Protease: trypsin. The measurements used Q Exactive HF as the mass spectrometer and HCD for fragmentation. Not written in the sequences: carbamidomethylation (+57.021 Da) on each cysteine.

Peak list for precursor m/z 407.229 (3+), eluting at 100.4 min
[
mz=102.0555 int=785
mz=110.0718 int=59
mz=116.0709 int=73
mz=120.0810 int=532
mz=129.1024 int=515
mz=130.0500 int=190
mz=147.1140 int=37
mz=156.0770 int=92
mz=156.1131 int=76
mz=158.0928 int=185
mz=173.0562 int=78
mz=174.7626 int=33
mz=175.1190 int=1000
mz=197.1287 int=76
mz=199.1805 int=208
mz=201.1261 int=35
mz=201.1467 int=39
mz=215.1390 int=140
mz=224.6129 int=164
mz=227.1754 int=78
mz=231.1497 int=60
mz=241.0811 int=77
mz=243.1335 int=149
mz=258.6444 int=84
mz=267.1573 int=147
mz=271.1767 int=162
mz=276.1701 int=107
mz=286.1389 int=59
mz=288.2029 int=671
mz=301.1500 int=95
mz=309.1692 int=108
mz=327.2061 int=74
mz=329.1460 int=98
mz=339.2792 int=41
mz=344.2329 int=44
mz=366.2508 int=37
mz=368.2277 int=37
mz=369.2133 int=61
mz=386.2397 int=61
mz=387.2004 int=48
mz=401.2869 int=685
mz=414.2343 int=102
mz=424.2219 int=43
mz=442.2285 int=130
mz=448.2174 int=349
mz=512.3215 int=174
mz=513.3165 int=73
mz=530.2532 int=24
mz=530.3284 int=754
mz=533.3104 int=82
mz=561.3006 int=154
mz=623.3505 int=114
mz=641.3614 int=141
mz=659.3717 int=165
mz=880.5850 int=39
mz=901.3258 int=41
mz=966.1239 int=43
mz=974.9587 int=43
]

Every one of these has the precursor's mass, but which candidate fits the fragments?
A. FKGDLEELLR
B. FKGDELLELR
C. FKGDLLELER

A, that is, FKGDLEELLR.

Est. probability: 0.98
Explained peaks: 102.0555 = E immonium, 120.0810 = F immonium, 158.0928 = y1-NH3, 173.0562 = GD internal, 175.1190 = y1, 199.1805 = LL-CO internal, 201.1467 = y3(2+), 215.1390 = LE-CO internal, 224.6129 = b4(2+), 227.1754 = LL internal, 243.1335 = LE internal, 271.1767 = y2-NH3, 276.1701 = b2, 286.1389 = GDL internal, 288.2029 = y2, 301.1500 = KGD internal, 401.2869 = y3, 414.2343 = KGDL internal, 448.2174 = b4, 512.3215 = y4-H2O, 530.3284 = y4, 533.3104 = a5, 561.3006 = b5, 641.3614 = y5-H2O, 659.3717 = y5